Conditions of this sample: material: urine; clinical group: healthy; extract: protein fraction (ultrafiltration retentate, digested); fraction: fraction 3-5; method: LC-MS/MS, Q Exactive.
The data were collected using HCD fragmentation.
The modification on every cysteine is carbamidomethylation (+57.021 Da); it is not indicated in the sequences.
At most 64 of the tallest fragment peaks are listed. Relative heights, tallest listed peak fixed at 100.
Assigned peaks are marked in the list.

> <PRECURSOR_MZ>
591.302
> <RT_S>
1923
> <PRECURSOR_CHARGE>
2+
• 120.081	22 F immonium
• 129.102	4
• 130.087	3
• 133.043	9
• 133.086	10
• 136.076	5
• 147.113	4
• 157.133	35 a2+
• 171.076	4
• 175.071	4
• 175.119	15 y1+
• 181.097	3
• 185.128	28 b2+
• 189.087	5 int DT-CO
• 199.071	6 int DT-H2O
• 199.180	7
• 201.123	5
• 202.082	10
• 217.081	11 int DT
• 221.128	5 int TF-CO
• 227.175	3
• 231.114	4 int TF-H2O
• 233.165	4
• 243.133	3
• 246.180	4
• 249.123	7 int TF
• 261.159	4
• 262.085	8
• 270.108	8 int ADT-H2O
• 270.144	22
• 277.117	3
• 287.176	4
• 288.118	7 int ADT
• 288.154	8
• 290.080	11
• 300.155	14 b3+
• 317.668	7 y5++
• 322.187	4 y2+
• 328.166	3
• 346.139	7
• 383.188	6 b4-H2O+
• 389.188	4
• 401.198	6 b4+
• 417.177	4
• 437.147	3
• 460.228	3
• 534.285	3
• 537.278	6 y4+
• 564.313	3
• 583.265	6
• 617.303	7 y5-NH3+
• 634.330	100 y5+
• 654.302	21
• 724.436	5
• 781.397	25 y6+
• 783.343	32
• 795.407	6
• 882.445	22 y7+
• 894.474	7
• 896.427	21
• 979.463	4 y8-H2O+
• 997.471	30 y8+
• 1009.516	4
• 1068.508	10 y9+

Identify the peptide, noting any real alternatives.
LADTFPTNFR (0.99)